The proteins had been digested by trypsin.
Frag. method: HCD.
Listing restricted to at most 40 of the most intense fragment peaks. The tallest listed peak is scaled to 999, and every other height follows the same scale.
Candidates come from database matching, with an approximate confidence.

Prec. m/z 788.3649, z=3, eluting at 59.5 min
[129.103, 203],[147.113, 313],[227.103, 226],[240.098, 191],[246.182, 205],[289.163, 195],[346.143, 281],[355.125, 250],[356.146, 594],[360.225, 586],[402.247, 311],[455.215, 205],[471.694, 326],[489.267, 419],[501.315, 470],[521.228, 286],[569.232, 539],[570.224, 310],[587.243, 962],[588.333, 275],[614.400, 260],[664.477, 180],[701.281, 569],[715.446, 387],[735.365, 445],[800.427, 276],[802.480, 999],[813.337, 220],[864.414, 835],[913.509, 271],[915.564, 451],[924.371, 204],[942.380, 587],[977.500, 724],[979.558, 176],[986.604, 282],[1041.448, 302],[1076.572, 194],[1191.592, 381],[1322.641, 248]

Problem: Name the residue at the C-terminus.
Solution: Lysine, i.e. K.

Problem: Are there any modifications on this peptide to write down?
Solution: Reportable modification: yes; oxidation on M15.

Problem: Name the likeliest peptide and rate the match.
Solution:
#1 QQDSQPEEVMDVLEM(+15.99)VENVK, 0.99

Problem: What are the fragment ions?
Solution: 587.243: b5, 864.414: y7, 977.500: y8, 356.146: int(PEE), 942.380: b8, 360.225: y3, 701.281: int(PEEVMD), 569.232: b5-H2O, 735.365: y6, 489.267: y4, 1191.592: y10, 147.113: y1, 1041.448: b9, 346.143: int(VMD), 588.333: y5, 355.125: b3-NH3, 1322.641: y11, 227.103: int(PE), 813.337: b7, 455.215: int(PEEV), 246.182: y2, 924.371: b8-H2O, 129.103: y1-H2O, 1076.572: y9, 240.098: b2-NH3